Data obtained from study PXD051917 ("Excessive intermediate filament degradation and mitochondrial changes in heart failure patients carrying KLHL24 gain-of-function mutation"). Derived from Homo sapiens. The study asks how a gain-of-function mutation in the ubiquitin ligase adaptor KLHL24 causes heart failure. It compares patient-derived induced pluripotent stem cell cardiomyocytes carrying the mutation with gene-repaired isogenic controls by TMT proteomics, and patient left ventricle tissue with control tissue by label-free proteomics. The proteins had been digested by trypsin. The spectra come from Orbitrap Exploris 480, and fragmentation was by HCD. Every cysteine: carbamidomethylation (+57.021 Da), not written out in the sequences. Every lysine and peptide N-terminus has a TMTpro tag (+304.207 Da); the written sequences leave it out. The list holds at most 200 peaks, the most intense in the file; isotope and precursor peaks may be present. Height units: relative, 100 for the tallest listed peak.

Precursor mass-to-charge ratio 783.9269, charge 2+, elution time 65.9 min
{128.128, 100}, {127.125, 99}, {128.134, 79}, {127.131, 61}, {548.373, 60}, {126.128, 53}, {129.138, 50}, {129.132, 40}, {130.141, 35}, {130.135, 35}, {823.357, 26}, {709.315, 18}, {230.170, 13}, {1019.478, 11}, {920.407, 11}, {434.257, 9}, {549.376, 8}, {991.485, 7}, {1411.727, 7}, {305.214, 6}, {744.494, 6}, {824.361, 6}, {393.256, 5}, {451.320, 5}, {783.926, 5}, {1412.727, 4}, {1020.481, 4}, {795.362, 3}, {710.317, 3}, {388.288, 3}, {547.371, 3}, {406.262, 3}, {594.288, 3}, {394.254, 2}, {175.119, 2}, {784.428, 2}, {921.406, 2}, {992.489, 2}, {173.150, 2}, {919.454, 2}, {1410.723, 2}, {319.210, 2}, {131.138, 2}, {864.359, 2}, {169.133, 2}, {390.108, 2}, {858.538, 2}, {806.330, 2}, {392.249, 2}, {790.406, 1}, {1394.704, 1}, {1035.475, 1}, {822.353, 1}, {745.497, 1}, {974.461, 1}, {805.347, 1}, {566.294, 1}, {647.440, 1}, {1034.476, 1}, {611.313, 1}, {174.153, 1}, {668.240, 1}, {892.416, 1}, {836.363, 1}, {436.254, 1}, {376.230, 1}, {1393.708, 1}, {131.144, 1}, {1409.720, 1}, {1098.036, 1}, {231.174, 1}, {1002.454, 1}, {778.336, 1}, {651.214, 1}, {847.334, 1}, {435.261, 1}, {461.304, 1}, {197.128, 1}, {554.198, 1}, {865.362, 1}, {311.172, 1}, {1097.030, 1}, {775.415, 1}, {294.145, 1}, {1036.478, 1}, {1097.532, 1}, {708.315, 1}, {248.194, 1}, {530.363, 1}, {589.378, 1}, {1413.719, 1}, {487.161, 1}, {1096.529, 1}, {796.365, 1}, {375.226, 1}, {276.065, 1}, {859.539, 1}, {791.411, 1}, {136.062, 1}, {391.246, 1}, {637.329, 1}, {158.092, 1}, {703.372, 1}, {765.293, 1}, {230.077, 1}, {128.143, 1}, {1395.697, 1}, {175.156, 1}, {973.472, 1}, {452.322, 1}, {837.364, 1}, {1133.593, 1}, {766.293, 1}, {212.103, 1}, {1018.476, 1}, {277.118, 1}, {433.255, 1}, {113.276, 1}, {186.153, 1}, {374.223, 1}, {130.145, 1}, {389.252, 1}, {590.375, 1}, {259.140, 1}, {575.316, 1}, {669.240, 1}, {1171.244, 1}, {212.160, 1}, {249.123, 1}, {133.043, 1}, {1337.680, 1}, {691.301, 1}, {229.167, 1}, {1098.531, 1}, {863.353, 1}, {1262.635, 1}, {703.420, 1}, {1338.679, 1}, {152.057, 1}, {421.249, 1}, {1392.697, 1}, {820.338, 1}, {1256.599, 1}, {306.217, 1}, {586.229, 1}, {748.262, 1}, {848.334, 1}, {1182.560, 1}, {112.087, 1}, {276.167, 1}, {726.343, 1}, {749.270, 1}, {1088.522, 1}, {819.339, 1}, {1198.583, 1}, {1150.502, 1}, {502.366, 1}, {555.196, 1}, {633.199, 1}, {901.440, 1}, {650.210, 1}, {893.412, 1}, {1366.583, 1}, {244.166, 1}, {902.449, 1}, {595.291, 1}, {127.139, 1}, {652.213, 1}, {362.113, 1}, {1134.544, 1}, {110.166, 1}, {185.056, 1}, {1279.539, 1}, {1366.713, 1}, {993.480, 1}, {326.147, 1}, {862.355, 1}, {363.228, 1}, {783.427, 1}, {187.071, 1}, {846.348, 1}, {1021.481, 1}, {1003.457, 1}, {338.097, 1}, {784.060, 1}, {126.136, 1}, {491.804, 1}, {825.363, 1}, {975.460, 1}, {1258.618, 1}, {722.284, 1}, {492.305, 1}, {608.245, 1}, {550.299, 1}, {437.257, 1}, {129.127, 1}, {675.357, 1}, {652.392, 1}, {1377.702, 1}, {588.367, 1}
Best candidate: ECDNPVPK
Match probability: 0.99
Modifications: only the fixed ones
Chemical formula: C55[13C]14H113N13[15N]4O21S
Precursor error: +1.5 ppm
Explained intensity: 87%
Bonds covered: 7 of 7
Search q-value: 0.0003
Source protein: A disintegrin and metalloproteinase with thrombospondin motifs 1 (ADAMTS1, Q9UHI8)
Neutral mass: 1565.839 Da
Order not shown by the fragments: none
Annotation:
| m/z | ion |
|---|---|
| 126.128 | reporter ion |
| 126.136 | reporter ion |
| 127.125 | reporter ion |
| 127.131 | reporter ion |
| 127.139 | reporter ion |
| 128.128 | reporter ion |
| 128.134 | reporter ion |
| 128.143 | reporter ion |
| 129.127 | reporter ion |
| 129.132 | reporter ion |
| 129.138 | reporter ion |
| 130.135 | reporter ion |
| 130.141 | reporter ion |
| 130.145 | reporter ion |
| 131.138 | reporter ion |
| 131.144 | reporter ion |
| 133.043 | imm(C(cam)) |
| 169.133 | int PV-CO |
| 197.128 | int PV |
| 212.103 | int NP |
| 230.077 | int DN |
| 276.065 | int CD |
| 305.214 | tag ion |
| 306.217 | tag ion iso1 |
| 311.172 | int NPV |
| 390.108 | int CDN |
| 406.262 | a1 |
| 434.257 | b1 |
| 435.261 | b1 iso1 |
| 451.320 | y1 |
| 452.322 | y1 iso1 |
| 487.161 | int CDNP |
| 530.363 | y2-H2O |
| 548.373 | y2 |
| 549.376 | y2 iso1 |
| 566.294 | a2 |
| 594.288 | b2 |
| 595.291 | b2 iso1 |
| 647.440 | y3 |
| 691.301 | b3-H2O |
| 709.315 | b3 |
| 710.317 | b3 iso1 |
| 744.494 | y4 |
| 745.497 | y4 iso1 |
| 775.415 | parent-NH3(2+) |
| 783.926 | parent(2+) |
| 784.428 | parent(2+) iso1 |
| 795.362 | a4 |
| 796.365 | a4 iso1 |
| 805.347 | b4-H2O |
| 806.330 | b4-NH3 |
| 823.357 | b4 |
| 824.361 | b4 iso1 |
| 825.363 | b4 iso2 |
| 858.538 | y5 |
| 859.539 | y5 iso1 |
| 892.416 | a5 |
| 893.412 | a5 iso1 |
| 920.407 | b5 |
| 921.406 | b5 iso1 |
| 991.485 | a6 |
| 992.489 | a6 iso1 |
| 1002.454 | b6-NH3 |
| 1003.457 | b6-NH3 iso1 |
| 1019.478 | b6 |
| 1020.481 | b6 iso1 |
| 1021.481 | b6 iso2 |
| 1133.593 | y7 |